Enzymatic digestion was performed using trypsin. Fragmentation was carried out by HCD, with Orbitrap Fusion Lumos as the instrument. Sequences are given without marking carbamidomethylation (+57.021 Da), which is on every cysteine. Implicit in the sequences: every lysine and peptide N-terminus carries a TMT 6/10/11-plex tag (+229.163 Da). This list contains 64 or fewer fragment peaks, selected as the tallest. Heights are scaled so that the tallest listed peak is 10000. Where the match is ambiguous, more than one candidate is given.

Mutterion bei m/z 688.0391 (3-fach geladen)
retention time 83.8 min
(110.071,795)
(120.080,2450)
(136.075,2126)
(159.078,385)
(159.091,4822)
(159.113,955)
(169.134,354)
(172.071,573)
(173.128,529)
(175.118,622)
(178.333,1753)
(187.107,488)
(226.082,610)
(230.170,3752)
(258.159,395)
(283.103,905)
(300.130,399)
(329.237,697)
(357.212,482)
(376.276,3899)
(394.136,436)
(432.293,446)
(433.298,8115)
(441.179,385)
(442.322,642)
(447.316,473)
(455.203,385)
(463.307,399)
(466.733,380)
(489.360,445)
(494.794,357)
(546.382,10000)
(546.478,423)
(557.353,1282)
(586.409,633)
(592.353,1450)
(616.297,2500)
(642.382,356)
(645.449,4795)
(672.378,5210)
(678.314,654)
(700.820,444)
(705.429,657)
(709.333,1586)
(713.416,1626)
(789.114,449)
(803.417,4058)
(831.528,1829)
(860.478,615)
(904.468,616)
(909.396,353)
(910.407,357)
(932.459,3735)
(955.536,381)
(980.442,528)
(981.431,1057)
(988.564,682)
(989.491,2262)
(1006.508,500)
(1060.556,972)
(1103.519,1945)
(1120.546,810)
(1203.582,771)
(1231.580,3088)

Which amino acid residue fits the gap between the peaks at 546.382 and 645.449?
For a gap of 99.067, the match is valine (V), with residue mass 99.068.

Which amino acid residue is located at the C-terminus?
It is lysine (K).

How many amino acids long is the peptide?
14 residues.

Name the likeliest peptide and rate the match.
VLDDMEGNQWVLGK, 0.99

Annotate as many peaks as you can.
376.276 (y1) | 433.298 (y2) | 546.382 (y3) | 645.449 (y4) | 831.528 (y5) | 329.237 (b1) | 442.322 (b2) | 557.353 (b3) | 672.378 (b4) | 803.417 (b5) | 932.459 (b6) | 989.491 (b7) | 1103.519 (b8) | 1231.580 (b9) | 904.468 (a6) | 1203.582 (a9) | 172.071 (int(GN)) | 300.130 (int(GNQ)) | 159.091 (imm W) | 230.170 (cleaved tag)

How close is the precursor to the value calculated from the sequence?
From the calculated m/z, 688.0396, an error of -0.8 ppm follows.